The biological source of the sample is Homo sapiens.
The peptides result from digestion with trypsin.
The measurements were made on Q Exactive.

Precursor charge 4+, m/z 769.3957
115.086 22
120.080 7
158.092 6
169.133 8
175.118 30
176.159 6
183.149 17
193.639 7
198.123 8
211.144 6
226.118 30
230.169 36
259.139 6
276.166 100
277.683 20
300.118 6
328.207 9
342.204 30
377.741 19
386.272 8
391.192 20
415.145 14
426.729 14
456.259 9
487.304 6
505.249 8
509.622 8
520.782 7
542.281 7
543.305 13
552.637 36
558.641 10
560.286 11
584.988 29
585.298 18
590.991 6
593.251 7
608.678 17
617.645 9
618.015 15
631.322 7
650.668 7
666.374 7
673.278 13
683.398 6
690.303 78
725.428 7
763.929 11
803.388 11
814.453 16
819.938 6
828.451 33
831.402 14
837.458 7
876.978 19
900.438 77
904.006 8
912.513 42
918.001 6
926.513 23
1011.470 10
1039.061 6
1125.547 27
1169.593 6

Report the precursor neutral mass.
3073.554 Da, from (m/z − 1.00728) × 4.

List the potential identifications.
(tmt)-RVS(ph)EVEEEK(tmt)EPVPQPLPSDDTR (probable)

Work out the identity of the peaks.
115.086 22 unassigned
120.080 7 unassigned
158.092 6 y1-NH3
169.133 8 unassigned
175.118 30 y1
176.159 6 unassigned
183.149 17 PL-CO internal
193.639 7 b1 2+
198.123 8 PQ-CO internal
211.144 6 PL internal
226.118 30 PQ internal
230.169 36 intact tag
259.139 6 y2-NH3
276.166 100 y2
277.683 20 b3-H3PO4 2+
300.118 6 PSD internal
328.207 9 unassigned
342.204 30 b4-H3PO4 2+
377.741 19 unassigned
386.272 8 b1
391.192 20 y3
415.145 14 PSDD internal
426.729 14 unassigned
456.259 9 b6-H3PO4 2+
487.304 6 EK(tmt) internal
505.249 8 b6 2+
509.622 8 unassigned
520.782 7 b7-H3PO4 2+
542.281 7 b9 3+
543.305 13 unassigned
552.637 36 unassigned
558.641 10 unassigned
560.286 11 unassigned
584.988 29 unassigned
585.298 18 b10 3+
590.991 6 unassigned
593.251 7 y5
608.678 17 unassigned
617.645 9 b11 3+
618.015 15 unassigned
631.322 7 unassigned
650.668 7 b12 3+
666.374 7 unassigned
673.278 13 y6-NH3
683.398 6 b4-H3PO4
690.303 78 y6
725.428 7 unassigned
763.929 11 b9-H3PO4 2+
803.388 11 y7
814.453 16 unassigned
819.938 6 unassigned
828.451 33 b10-H3PO4 2+
831.402 14 unassigned
837.458 7 unassigned
876.978 19 b11-H3PO4 2+
900.438 77 y8
904.006 8 unassigned
912.513 42 unassigned
918.001 6 unassigned
926.513 23 b12-H3PO4 2+
1011.470 10 y9-NH3
1039.061 6 b14-H3PO4 2+
1125.547 27 y10
1169.593 6 b8-H3PO4

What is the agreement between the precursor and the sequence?
Calc. m/z 769.3916, error +5.3 ppm.

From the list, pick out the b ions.
b1, b6, b9, b10, b11 and b12.

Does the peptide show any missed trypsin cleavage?
Yes, 2: after R1 and K9.